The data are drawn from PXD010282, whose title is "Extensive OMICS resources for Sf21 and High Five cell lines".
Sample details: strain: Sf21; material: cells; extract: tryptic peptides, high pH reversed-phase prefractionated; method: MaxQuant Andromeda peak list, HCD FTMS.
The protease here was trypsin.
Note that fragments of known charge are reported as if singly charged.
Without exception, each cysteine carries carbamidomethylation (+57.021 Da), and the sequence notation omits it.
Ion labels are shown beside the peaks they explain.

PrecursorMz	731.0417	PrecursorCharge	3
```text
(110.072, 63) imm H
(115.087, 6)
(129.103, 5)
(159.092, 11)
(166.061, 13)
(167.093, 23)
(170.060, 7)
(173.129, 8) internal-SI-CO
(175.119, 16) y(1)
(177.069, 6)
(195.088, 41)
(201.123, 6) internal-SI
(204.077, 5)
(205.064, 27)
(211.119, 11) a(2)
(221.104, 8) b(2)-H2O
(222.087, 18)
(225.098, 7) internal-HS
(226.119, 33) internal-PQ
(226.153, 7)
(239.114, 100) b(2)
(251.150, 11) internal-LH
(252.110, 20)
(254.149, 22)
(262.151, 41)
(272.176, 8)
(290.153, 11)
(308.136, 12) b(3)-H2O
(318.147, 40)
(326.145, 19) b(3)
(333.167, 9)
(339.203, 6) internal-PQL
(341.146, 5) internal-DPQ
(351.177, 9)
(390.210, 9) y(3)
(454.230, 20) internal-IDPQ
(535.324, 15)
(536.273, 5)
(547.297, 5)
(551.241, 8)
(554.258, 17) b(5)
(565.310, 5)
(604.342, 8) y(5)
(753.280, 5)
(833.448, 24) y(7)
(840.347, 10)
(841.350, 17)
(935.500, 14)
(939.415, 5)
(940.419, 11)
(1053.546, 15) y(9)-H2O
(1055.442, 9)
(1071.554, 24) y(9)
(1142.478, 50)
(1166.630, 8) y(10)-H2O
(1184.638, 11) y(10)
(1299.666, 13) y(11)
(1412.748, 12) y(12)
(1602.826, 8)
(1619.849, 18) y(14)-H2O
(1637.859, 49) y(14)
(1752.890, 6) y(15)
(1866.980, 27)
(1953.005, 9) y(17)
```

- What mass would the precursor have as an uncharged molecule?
  First m/z − 1.00728, then × 3: 2190.103 Da.

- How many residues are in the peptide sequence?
  It contains 19 residues.

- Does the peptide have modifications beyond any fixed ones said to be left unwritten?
  No, none.

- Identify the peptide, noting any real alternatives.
  THSIDPQLDLHTTQTLSQR (confidence 99%)

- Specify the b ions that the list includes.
  b2, b3 and b5.

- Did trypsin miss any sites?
  No.